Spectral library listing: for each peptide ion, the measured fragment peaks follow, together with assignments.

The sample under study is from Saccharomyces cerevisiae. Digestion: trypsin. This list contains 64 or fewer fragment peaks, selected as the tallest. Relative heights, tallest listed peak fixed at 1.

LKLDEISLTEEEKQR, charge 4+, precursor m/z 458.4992
<pre>
147.113 0.157;
173.128 0.859 (internal-IS-CO);
175.119 0.213 (y1);
185.165 0.465;
197.129 0.080 (internal-LT-H2O);
201.123 0.277 (internal-IS);
203.103 0.210 (internal-TE-CO);
213.160 0.330;
215.139 0.068 (internal-LT);
228.171 0.071;
229.118 0.104 (internal-LD);
231.098 0.253 (internal-TE);
240.134 0.064;
242.186 0.127 (b2);
245.077 0.070 (internal-DE);
246.181 0.587;
248.161 0.061;
284.161 0.070 (internal-SLT-H2O);
302.171 0.059 (internal-SLT);
303.177 0.166 (y2);
312.228 0.070;
336.178 0.100 (y5-H2O^2+);
342.718 0.062;
344.182 0.133 (internal-LTE);
353.219 0.072;
357.213 0.064 (internal-KLD);
358.161 0.188 (internal-LDE);
359.265 0.066;
360.141 0.061 (internal-TEE);
361.244 0.089;
400.698 0.158 (y6-H2O^2+);
409.704 0.132 (y6^2+);
431.272 0.251 (y3);
450.243 0.068;
451.223 0.130 (y7-H2O^2+);
460.227 0.832 (y7^2+);
465.220 0.066;
468.244 0.083;
470.297 0.086 (b4);
486.255 0.186 (internal-KLDE);
496.240 0.063;
514.250 0.289;
516.769 0.243 (y8^2+);
551.281 0.141 (y9-H2O^2+);
560.294 0.633;
560.787 0.271;
561.307 0.126;
571.345 0.107 (a5);
581.328 0.084 (b5-H2O);
599.339 0.459 (b5);
606.837 0.145;
671.346 0.062 (y5-H2O);
672.336 0.070 (y5-NH3);
686.380 0.066;
689.356 0.727 (y5);
704.417 0.557;
712.422 0.070 (b6);
800.392 0.090 (y6-H2O);
801.382 0.062;
817.499 0.097;
818.397 0.561 (y6);
901.431 0.070 (y7-H2O);
902.427 0.072 (y7-NH3);
919.443 1.000 (y7)
</pre>
Estimated confidence: 99%